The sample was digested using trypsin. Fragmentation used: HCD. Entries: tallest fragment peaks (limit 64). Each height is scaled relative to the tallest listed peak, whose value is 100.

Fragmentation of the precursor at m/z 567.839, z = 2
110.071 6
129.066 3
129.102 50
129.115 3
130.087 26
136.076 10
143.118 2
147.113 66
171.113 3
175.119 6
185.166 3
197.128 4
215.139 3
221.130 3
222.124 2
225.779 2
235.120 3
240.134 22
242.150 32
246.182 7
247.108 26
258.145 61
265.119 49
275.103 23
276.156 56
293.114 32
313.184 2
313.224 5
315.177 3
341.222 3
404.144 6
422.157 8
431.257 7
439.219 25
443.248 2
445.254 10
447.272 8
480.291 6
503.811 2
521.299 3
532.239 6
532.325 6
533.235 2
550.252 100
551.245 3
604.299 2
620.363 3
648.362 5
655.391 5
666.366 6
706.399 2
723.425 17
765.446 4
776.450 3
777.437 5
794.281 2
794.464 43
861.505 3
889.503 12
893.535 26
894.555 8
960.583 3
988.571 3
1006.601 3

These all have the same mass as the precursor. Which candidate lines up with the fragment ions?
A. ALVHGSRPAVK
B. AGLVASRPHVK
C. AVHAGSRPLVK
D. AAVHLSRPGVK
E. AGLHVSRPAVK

Candidate B: AGLVASRPHVK. Matched b and y ions per candidate: 6 for A, 16 for B, 7 for C, 9 for D and 12 for E.

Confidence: very high, 99%
Assignments:
- 110.07: Imm-H
- 129.07: b2
- 129.10: y1-H2O
- 129.12: Imm-R
- 130.09: y1-NH3
- 147.11: y1
- 240.13: internal VAS-H2O
- 242.15: b3
- 246.18: y2
- 258.15: internal VAS
- 313.22: a4
- 315.18: internal ASR
- 341.22: b4
- 445.25: b9++
- 447.27: y8++
- 480.29: y4
- 503.81: y9++
- 532.33: y10++
- 655.39: b7
- 706.40: y6-NH3
- 723.43: y6
- 776.45: y7-H2O
- 777.44: y7-NH3
- 794.46: y7
- 861.51: a9
- 889.50: b9
- 893.54: y8
- 988.57: b10